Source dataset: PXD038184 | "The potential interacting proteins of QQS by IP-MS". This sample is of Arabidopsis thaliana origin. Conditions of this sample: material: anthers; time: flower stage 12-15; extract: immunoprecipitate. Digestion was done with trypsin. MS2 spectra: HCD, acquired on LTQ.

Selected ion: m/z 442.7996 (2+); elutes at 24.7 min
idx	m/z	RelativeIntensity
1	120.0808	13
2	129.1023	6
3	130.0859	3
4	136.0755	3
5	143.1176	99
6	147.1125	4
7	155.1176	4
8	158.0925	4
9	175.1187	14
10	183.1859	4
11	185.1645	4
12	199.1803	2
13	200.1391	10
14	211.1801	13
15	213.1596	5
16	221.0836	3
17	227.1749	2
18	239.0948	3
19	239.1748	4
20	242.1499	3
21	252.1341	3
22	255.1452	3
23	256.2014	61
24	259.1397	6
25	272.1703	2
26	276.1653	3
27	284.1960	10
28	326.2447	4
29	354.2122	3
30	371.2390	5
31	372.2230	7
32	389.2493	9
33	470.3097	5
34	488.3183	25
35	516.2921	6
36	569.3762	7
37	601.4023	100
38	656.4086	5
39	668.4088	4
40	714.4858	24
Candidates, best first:
1. [+57.0215]-LIIVLTR (fairly high, 90%)
Elemental formula: C41H77N11O10 | Precursor neutral mass: 883.585 Da
Assignments:
m/z 601.4023: y5
m/z 143.1176: a1
m/z 256.2014: a2
m/z 488.3183: y4
m/z 714.4858: y6
m/z 175.1187: y1
m/z 284.1960: b2
m/z 389.2493: y3
m/z 372.2230: y3-NH3
m/z 259.1397: y2-NH3
m/z 371.2390: y3-H2O
m/z 213.1596: internal IV
m/z 470.3097: y4-H2O
m/z 185.1645: internal IV-CO
m/z 158.0925: y1-NH3
m/z 326.2447: internal IIV
m/z 276.1653: y2
m/z 227.1749: internal II
m/z 199.1803: internal II-CO